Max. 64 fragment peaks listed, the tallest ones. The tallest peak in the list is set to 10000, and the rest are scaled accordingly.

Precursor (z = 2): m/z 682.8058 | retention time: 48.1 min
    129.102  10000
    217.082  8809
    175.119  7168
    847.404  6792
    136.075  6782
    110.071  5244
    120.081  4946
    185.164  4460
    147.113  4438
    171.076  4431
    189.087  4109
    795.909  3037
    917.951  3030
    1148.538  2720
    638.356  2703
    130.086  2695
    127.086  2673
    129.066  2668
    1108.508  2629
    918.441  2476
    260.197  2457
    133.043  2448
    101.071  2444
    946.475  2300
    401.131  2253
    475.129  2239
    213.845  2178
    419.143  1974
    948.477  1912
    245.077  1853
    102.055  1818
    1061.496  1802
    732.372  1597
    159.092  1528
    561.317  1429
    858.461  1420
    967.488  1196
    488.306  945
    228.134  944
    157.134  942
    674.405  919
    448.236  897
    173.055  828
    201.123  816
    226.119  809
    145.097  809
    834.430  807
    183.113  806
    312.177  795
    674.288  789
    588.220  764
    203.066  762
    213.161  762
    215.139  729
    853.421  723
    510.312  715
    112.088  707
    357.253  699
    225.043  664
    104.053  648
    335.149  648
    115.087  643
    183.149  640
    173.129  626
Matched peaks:
y1 +K 147.113
y2 +L 260.197
y4 +DI 488.306
y6 +ED 732.372
y7 +D 847.404
y8 +V 946.475
y9 +D 1061.496
y10 +S 1148.538
b2 +TD 217.082
b4 +SD 419.143
y1-18 129.102
y1-17 130.086
b4-18 401.131
a2 189.087
precursor-17^2 674.288
int(DEDD) 475.129
immonium E 102.055
Candidates:
* TDSDVDEDDILK [secure]
From protein: Drebrin-like protein (DPMN_098382, A0A9D4R6M6)
Organism: Dreissena polymorpha
Precursor neutral mass: 1363.597 Da
Residues whose order the peaks leave open: T1-D2, E7-D8, D9-I10

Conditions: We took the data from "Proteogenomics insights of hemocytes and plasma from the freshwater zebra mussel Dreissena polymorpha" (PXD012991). Sample: Dreissena polymorpha. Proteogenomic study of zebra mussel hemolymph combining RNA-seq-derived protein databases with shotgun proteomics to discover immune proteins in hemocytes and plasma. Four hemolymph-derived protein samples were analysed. The digestion used trypsin. Data were collected on Q Exactive.